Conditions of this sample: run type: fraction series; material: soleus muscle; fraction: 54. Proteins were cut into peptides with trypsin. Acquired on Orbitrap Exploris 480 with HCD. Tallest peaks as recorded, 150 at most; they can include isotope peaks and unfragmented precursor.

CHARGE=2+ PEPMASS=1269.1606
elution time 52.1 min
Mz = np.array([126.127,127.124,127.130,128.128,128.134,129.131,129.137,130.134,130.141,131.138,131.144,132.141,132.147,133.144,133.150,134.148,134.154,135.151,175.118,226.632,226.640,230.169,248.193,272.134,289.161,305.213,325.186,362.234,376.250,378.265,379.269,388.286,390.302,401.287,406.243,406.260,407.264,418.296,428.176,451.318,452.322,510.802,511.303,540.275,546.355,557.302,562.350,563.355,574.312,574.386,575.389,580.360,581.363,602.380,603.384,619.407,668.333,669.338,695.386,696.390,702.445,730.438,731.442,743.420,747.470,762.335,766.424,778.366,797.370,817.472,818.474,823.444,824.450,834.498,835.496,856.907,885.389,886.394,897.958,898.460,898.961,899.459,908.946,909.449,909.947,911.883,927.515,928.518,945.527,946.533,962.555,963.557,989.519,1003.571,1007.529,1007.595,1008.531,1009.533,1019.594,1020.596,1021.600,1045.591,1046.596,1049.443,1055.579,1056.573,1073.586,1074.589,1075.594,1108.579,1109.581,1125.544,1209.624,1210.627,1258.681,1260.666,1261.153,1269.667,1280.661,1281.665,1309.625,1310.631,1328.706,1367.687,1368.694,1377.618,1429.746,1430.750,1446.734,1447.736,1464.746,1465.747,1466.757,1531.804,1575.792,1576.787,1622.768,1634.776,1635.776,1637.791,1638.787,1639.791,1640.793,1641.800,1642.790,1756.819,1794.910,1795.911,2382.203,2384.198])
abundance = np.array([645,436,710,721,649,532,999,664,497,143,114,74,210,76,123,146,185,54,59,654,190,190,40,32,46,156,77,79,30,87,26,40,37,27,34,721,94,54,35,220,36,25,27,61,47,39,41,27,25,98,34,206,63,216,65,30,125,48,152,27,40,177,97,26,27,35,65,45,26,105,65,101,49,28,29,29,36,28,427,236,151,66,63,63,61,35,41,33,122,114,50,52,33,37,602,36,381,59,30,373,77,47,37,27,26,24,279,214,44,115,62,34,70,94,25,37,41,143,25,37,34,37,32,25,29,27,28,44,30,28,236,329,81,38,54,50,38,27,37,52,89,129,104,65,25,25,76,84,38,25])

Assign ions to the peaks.
129.14 tag reporter
128.13 tag reporter
406.26 b(1)+
127.13 tag reporter
130.13 tag reporter
128.13 tag reporter
126.13 tag reporter
1007.53 y(7)+
129.13 tag reporter
130.14 tag reporter
127.12 tag reporter
1008.53 y(7)+ 13C
1465.75 y(12)+ 13C
1073.59 b(7)+
1464.75 y(12)+
451.32 y(1)+
602.38 b(3)+
1074.59 b(7)+ 13C
132.15 tag reporter
580.36 y(2)+
134.15 tag reporter
730.44 b(4)+
305.21 intact tag
695.39 y(3)+
134.15 tag reporter
131.14 tag reporter
668.33 internal PVQSQQ
133.15 tag reporter
945.53 b(6)+
1108.58 y(8)+
946.53 b(6)+ 13C
131.14 tag reporter
817.47 b(5)+
823.44 y(5)+
574.39 a(3)+
731.44 b(4)+ 13C
1210.63 y(9)+ 13C
407.26 b(1)+ 13C
378.27 a(1)+
1466.76 y(12)+ 13C2
325.19 internal PVQ
133.14 tag reporter
132.14 tag reporter
1209.62 y(9)+
603.38 b(3)+ 13C
766.42 y(4)+
818.47 b(5)+ 13C
581.36 y(2)+ 13C
1109.58 y(8)+ 13C
540.28 internal PVQSQ
1009.53 y(7)+ 13C2
135.15 tag reporter
824.45 y(5)+ 13C
669.34 internal PVQSQQ 13C
1045.59 a(7)+
1430.75 b(11)+ 13C
1075.59 b(7)+ 13C2
562.35 y(2)-H2O+
927.52 b(6)-H2O+
702.45 a(4)+
1281.67 y(10)+ 13C
1046.60 a(7)+ 13C
452.32 y(1)+ 13C
428.18 internal PSGAD
575.39 a(3)+ 13C
989.52 y(7)-H2O+
928.52 b(6)-H2O+ 13C
1328.71 b(10)+
1446.73 y(12)-H2O+
1368.69 y(11)+ 13C
1447.74 y(12)-H2O+ 13C
1429.75 b(11)+
696.39 y(3)+ 13C
563.36 y(2)-H2O+ 13C
1055.58 b(7)-H2O+
379.27 a(1)+ 13C
1280.66 y(10)+
1367.69 y(11)+

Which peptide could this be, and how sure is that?
* [TMTpro]-TPVQSQQPSATTPSGADEK[TMTpro] [0.99]